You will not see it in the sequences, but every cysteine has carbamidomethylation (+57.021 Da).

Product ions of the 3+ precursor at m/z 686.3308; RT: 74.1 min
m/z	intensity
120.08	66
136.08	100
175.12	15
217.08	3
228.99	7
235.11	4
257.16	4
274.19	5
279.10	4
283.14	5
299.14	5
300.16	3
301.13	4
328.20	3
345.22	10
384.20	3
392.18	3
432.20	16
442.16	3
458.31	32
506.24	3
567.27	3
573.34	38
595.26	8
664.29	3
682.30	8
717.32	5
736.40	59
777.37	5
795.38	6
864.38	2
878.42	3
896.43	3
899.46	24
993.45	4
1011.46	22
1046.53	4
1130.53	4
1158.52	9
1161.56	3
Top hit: FFHYSLTDFYYDLAVR
Probability: 99%
Other possibilities: none
Modifications: none
Error: -1.2 ppm
Bond coverage: 13 of 15
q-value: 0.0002
Precursor neutral mass: 2055.971 Da
Residues the ladder does not order: F1-H3
Peak labels: 120.08 -> imm F, 136.08 -> imm Y, 175.12 -> y1, 217.08 -> TD internal, 257.16 -> y2-NH3, 274.19 -> y2, 279.10 -> YD internal, 300.16 -> DLA internal, 301.13 -> HY internal, 328.20 -> y3-NH3, 345.22 -> y3, 392.18 -> YDL internal, 432.20 -> b3, 442.16 -> YYD internal, 458.31 -> y4, 506.24 -> b8^2, 567.27 -> a4, 573.34 -> y5, 595.26 -> b4, 664.29 -> b5-H2O, 682.30 -> b5, 736.40 -> y6, 777.37 -> b6-H2O, 795.38 -> b6, 878.42 -> b7-H2O, 896.43 -> b7, 899.46 -> y7, 993.45 -> b8-H2O, 1011.46 -> b8, 1046.53 -> y8, 1130.53 -> a9, 1158.52 -> b9, 1161.56 -> y9

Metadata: Recorded for this sample: organism: Metallosphaera javensis and Candidatus Micrarchaeota ARM-1; material: whole cells; treatment: co-culture with symbiont ARM-1. Proteins were proteolysed with trypsin. The fragmentation method was HCD, and the measurements were made on Orbitrap Exploris 480.